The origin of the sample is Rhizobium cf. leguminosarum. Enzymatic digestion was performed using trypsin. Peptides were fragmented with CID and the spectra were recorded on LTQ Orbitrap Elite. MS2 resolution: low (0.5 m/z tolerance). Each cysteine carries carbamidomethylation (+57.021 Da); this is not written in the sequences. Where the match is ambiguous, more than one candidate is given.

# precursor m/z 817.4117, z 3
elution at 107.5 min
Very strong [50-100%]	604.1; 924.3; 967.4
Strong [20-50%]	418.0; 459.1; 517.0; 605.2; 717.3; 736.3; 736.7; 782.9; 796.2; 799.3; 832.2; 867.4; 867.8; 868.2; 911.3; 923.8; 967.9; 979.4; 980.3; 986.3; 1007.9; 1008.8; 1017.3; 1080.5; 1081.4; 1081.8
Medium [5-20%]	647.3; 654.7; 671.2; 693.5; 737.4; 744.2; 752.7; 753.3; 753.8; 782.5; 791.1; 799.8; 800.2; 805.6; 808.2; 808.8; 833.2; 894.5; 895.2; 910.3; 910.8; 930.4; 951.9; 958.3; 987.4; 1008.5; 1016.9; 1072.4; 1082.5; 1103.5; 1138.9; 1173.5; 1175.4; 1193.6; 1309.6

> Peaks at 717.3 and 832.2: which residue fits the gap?
Spacing 114.9 -> aspartate (D), residue mass 115.0.

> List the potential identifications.
1) LIHPYLDLDIDYFDLSVENR (prob. 0.99)

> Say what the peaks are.
- y(3)+, 418.0
- y(4)+, 517.0
- y(5)+, 604.1
- y(6)+, 717.3
- y(7)+, 832.2
- y(8)+, 979.4
- y(13)++, 799.8
- b(9)+, 1080.5
- b(10)+, 1193.6
- b(11)++, 654.7
- b(12)++, 736.3
- b(14)++, 867.8
- b(15)++, 924.3
- b(16)++, 967.4
- b(17)++, 1017.3
- b(18)++, 1081.8
- b(19)++, 1138.9
- y(18)-H2O++, 1103.5
- b(16)-H2O++, 958.3
- b(17)-H2O++, 1007.9
- b(18)-H2O++, 1072.4
- y(5)+ 13C, 605.2
- y(7)+ 13C, 833.2

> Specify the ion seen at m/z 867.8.
The peak at m/z 867.8 comes from b(14)++, that is, the first 14 residues (LIHPYLDLDIDYFD), charge 2+.

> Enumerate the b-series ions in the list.
b9, b10, b11, b12, b14, b15, b16, b17, b18 and b19.

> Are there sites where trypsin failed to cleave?
No, none.